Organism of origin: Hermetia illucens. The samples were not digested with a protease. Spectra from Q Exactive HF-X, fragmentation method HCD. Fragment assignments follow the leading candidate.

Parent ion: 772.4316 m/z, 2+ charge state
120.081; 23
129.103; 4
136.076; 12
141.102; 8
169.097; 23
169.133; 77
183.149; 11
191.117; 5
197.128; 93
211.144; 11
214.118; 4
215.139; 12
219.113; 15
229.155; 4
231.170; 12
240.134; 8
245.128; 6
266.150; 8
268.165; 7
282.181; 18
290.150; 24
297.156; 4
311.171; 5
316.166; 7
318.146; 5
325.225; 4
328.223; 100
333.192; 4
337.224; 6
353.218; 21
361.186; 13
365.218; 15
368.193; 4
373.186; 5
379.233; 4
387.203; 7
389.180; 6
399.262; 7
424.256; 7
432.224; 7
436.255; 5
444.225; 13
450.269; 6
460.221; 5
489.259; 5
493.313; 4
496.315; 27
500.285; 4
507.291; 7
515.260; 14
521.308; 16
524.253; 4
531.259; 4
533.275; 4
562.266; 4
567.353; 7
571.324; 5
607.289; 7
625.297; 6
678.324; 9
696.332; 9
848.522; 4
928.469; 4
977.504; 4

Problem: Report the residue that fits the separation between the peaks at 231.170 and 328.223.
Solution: The interval measures 97.053 and matches proline (P), residue mass 97.053.

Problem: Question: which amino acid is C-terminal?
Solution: L/I, that is, leucine or isoleucine.

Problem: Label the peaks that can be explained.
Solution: 231.170 y2 +VL, 328.223 y3 +P, 399.262 y4 +A, 496.315 y5 +P, 567.353 y6 +A, 848.522 y9 +PIA, 219.113 b2 +FA, 290.150 b3 +A, 361.186 b4 +A, 524.253 b5 +Y, 625.297 b6 +T, 696.332 b7 +A, 977.504 b10 +PIA, 607.289 b6-H2O, 678.324 b7-H2O, 191.117 a2, 333.192 a4, 214.118 internal-AAA, 240.134 internal-AAP, 266.150 internal-PAP, 268.165 internal-APV, 282.181 internal-API, 311.171 internal-AAPA, 353.218 internal-APIA, 365.218 internal-PAPV, 450.269 internal-PIAAP, 521.308 internal-PIAAPA, 120.081 imm F, 136.076 imm Y

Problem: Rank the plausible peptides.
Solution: FAAAYTAPIAAPAPVL
P(correct): 99%
Lower-ranked matches: -

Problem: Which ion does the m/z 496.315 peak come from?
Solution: The signal at m/z 496.315 corresponds to y5, namely the last 5 residues (PAPVL), charge 1+.

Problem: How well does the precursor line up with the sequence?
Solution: With a calculated m/z of 772.4296, the error comes to +2.6 ppm.

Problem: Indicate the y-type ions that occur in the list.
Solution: y2, y3, y4, y5, y6 and y9.